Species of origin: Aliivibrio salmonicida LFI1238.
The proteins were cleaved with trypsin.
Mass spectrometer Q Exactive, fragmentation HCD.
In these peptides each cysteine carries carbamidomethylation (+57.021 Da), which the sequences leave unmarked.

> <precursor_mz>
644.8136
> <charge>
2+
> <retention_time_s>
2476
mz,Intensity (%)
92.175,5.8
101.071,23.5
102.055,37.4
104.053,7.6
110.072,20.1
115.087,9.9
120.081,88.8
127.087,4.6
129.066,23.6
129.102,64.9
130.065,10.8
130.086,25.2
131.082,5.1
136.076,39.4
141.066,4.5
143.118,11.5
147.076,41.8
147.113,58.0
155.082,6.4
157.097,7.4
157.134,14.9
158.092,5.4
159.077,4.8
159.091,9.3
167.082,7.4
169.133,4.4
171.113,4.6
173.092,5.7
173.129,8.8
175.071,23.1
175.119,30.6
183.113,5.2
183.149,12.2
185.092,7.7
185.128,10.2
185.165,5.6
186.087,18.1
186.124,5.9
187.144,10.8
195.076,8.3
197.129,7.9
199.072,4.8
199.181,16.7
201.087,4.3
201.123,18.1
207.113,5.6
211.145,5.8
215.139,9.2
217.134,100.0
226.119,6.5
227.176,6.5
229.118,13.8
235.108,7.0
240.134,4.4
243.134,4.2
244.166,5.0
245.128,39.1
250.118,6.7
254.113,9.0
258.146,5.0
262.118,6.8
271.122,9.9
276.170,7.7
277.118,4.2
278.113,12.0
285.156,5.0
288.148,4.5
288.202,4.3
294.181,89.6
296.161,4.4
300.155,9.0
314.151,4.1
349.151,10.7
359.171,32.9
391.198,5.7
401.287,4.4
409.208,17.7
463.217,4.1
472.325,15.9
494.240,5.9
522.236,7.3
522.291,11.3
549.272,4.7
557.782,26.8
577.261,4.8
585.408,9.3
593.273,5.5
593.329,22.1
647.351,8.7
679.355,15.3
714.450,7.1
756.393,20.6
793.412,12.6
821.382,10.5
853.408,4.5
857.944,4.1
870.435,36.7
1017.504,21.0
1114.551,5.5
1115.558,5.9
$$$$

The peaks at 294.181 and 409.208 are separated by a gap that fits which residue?
Difference 115.027, in line with aspartate (D) (residue mass 115.027).

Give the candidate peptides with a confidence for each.
SSPFNYALDFK - firm, 99%

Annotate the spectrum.
m/z 147.113: y(1) +K
m/z 294.181: y(2) +F
m/z 409.208: y(3) +D
m/z 522.291: y(4) +L
m/z 593.329: y(5) +A
m/z 756.393: y(6) +Y
m/z 870.435: y(7) +N
m/z 1017.504: y(8) +F
m/z 1114.551: y(9) +P
m/z 557.782: y(9)²⁺
m/z 175.071: b(2) +SS
m/z 129.102: y(1)-H2O
m/z 130.086: y(1)-NH3
m/z 276.170: y(2)-H2O
m/z 391.198: y(3)-H2O
m/z 853.408: y(7)-NH3
m/z 549.272: y(9)-NH3²⁺
m/z 254.113: b(3)-H2O
m/z 147.076: a(2)
m/z 300.155: int. ALD
m/z 349.151: int. NYA
m/z 359.171: int. PFN
m/z 463.217: int. YALD
m/z 522.236: int. PFNY
m/z 593.273: int. PFNYA
m/z 120.081: Imm-F
m/z 136.076: Imm-Y
m/z 1115.558: y(9) iso1

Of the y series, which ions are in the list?
y1, y2, y3, y4, y5, y6, y7, y8 and y9.